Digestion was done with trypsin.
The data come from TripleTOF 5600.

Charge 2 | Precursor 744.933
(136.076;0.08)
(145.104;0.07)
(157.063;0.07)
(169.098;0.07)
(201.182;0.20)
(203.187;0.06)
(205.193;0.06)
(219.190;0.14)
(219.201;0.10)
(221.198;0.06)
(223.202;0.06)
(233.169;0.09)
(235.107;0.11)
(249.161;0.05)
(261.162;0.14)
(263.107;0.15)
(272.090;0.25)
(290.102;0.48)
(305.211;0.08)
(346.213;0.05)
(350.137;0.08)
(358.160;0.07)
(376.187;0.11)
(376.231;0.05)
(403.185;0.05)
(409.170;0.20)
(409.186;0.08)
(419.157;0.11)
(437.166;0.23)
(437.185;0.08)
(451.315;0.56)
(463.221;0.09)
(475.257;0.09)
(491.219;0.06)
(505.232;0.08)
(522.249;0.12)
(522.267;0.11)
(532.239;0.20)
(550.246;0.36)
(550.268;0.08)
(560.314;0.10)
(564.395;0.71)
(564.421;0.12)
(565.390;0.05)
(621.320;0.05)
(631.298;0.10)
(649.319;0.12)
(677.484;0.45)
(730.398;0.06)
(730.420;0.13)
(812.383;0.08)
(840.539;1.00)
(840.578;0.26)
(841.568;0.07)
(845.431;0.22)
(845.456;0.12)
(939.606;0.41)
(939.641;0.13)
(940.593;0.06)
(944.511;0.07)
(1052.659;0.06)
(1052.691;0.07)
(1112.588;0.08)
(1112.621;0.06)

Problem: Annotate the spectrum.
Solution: 136.076 (Y immonium), 157.063 (b2-H2O), 272.090 (b3-H2O), 290.102 (b3), 305.211 (whole tag), 376.187 (internal DFL), 409.170 (a4), 419.157 (b4-H2O), 437.166 (b4), 451.315 (y1), 522.249 (a5), 532.239 (b5-H2O), 550.246 (b5), 564.395 (y2), 621.320 (a6), 631.298 (b6-H2O), 649.319 (b6), 677.484 (y3), 812.383 (b7), 840.539 (y4), 939.606 (y5), 1052.691 (y6)

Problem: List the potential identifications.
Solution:
1. SSDFLVYILK[iTRAQ8plex] | 99%

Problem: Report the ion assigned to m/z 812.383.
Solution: That's b7 at m/z 812.383, in other words the first 7 residues (SSDFLVY), charge 1+.

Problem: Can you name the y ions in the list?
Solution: y1, y2, y3, y4, y5 and y6.